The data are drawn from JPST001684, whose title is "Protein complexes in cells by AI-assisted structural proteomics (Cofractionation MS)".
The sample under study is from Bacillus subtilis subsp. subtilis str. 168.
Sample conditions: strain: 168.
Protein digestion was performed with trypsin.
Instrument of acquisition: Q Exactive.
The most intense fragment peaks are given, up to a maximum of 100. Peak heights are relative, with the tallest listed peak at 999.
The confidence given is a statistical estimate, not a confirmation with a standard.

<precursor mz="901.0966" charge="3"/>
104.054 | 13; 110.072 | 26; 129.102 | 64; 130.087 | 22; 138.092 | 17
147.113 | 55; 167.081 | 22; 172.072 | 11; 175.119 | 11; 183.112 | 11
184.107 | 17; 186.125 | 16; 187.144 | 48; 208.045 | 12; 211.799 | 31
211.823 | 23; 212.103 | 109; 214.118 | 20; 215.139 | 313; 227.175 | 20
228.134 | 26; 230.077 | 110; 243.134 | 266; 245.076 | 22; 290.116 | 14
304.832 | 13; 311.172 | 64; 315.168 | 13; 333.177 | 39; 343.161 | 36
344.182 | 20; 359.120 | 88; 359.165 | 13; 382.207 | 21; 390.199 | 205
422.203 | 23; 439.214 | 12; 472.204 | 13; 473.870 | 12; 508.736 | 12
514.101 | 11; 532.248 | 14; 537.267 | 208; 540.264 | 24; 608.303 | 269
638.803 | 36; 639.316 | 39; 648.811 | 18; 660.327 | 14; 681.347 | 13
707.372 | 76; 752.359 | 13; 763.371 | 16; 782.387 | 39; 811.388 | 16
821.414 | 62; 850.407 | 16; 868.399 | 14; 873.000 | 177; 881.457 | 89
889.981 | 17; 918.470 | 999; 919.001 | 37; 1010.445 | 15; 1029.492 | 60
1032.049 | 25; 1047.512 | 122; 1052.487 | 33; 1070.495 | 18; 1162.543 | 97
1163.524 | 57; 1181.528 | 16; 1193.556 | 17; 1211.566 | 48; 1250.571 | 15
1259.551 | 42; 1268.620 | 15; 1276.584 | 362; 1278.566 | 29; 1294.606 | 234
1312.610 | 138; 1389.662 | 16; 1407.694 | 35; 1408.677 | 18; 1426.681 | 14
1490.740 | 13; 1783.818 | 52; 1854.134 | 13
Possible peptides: {"IETGMIHVNDTTINDEPNVAFGGEK": "firm"}
Elemental formula: C115H181N31O42S | Share of listed intensity explained: 83% | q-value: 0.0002 | Species: Bacillus subtilis | Observed mass: 2700.268 Da | Residues whose order the peaks leave open: G4-M5, I6-H7, N9-T11, G23-E24
Peak assignments: 147.113 is y1+, 333.177 is y3+, 390.199 is y4+, 537.267 is y5+, 608.303 is y6+, 707.372 is y7+, 821.414 is y8+, 918.470 is y9+, 1047.512 is y10+, 1162.543 is y11+, 1276.584 is y12+, 638.803 is y12++, 1389.662 is y13+, 1294.606 is y24++, 243.134 is b2+, 344.182 is b3+, 532.248 is b5+, 782.387 is b7+, 881.457 is b8+, 1211.566 is b11+, 1312.610 is b12+, 1783.818 is b16+, 129.102 is y1-H2O+, 130.087 is y1-NH3+, 315.168 is y3-H2O+, 1029.492 is y10-H2O+, 1259.551 is y12-NH3+, 1193.556 is b11-H2O+, 1407.694 is b13-H2O+, 1408.677 is b13-NH3+, 215.139 is a2+, 184.107 is PN-CO internal, 186.125 is VN-CO internal, 212.103 is PN internal, 214.118 is VN internal, 228.134 is IN internal, 230.077 is ND internal, 245.076 is DE internal, 290.116 is TGM internal, 311.172 is PNV internal, 343.161 is IND internal, 359.120 is NDE internal, 382.207 is PNVA internal, 439.214 is GMIH internal, 472.204 is INDE internal, 104.054 is M immonium, 110.072 is H immonium